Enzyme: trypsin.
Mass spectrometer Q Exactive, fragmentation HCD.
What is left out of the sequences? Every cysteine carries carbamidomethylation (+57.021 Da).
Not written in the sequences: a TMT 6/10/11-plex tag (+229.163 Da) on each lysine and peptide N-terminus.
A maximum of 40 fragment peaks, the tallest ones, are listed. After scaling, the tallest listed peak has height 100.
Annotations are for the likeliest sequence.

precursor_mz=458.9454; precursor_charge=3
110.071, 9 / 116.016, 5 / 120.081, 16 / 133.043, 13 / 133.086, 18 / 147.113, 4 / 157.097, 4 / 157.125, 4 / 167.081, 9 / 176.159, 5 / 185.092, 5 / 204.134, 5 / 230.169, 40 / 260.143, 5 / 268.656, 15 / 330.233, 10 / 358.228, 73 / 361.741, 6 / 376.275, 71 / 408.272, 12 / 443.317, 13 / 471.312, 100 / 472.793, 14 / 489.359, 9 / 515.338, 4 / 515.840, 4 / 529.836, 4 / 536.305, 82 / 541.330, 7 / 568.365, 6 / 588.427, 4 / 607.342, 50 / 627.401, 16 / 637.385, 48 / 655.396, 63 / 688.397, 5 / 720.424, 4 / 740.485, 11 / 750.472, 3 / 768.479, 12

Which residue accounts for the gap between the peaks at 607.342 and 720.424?
The gap comes to 113.082. The residue that fits is leucine or isoleucine (L/I), residue mass 113.084.

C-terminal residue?
Lysine [K].

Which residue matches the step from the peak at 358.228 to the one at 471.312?
That is a gap of 113.084, so it matches leucine or isoleucine (L/I) (residue mass 113.084).

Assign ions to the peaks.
{"immonium C(cam)": 133.043, "int. PS-CO": 157.097, "int. PS-H2O": 167.081, "int. PS": 185.092, "whole tag": 230.169, "y2-NH3++": 260.143, "y2++": 268.656, "a1": 330.233, "b1": 358.228, "y1": 376.275, "a2": 443.317, "b2": 471.312, "y2": 536.305, "b3": 568.365, "y3": 607.342, "a4": 627.401, "b4-H2O": 637.385, "b4": 655.396, "y4": 720.424, "a5": 740.485, "b5-H2O": 750.472, "b5": 768.479}

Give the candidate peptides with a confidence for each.
QLPSLACK, 0.99

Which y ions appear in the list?
y1, y2, y3 and y4.

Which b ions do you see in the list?
b1, b2, b3, b4 and b5.